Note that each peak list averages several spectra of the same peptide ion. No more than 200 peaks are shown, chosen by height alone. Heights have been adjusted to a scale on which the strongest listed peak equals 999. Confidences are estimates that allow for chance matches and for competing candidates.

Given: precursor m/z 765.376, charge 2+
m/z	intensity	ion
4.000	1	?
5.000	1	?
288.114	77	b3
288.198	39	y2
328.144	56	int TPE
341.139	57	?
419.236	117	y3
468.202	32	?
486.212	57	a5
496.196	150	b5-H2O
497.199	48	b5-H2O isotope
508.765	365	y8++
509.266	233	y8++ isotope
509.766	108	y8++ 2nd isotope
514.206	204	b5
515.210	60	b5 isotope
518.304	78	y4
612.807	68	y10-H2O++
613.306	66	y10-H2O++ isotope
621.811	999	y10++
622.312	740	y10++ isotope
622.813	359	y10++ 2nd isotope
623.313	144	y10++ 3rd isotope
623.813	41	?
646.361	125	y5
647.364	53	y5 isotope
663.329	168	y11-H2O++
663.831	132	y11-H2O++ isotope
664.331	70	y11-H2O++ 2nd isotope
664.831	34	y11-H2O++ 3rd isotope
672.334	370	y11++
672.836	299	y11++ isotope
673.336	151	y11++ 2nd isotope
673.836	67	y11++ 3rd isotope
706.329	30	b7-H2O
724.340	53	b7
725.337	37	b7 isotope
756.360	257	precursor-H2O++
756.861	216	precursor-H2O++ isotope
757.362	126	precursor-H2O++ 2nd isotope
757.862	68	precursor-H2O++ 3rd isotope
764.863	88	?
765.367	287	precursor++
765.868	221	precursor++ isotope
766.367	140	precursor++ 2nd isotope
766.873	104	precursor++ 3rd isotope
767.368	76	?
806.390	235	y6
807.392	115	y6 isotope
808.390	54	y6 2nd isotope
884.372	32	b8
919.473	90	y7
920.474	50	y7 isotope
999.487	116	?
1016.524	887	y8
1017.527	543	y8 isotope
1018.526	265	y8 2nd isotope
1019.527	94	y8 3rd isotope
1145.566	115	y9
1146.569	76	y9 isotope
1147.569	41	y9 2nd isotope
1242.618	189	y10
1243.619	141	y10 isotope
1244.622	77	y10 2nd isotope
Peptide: ADTPEPLC[Carbamidomethyl]QVMLR (prob. 99%)
Modified residues: carbamidomethylation on C8 | Molecular formula: C64H108N18O21S2 | Bonds covered: 10 of 12

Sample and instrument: The sample is from Zea mays. The peptide ions were fragmented by CID.